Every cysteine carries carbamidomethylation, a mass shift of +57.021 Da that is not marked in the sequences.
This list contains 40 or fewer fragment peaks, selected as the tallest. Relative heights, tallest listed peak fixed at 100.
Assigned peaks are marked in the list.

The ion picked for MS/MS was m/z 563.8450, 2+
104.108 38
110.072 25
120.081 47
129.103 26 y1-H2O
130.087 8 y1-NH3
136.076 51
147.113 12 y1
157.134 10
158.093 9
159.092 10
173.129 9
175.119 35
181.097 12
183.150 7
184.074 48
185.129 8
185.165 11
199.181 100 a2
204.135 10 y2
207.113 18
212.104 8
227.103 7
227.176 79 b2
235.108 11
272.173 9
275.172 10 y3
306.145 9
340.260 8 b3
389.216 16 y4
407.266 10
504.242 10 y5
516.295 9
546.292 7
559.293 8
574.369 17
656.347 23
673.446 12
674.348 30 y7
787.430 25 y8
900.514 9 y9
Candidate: ILILGLDNAGK
P(correct): 99%
Modifications: none
Formula: C51H91N13O15
Precursor mass error: -0.3 ppm
Backbone bonds with an ion: 8 of 10
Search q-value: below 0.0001
Source protein: ADP-ribosylation factor 1 (NCU08989, Q7S2Y0)
Position in protein: 23-33
Organism: Neurospora crassa
Measured neutral mass: 1125.675 Da

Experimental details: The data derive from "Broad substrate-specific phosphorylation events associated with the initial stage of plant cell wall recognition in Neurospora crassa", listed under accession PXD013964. Sampled organism(s): Neurospora crassa. Conditions of this sample: strain: FGSC 2489; genotype: wild type; medium: Vogel's salts, pre-grown on 2% sucrose; treatment: cellobiose; dose: 0.5%; time: 2 minute. The peptides result from digestion with trypsin. Instrument used: Q Exactive.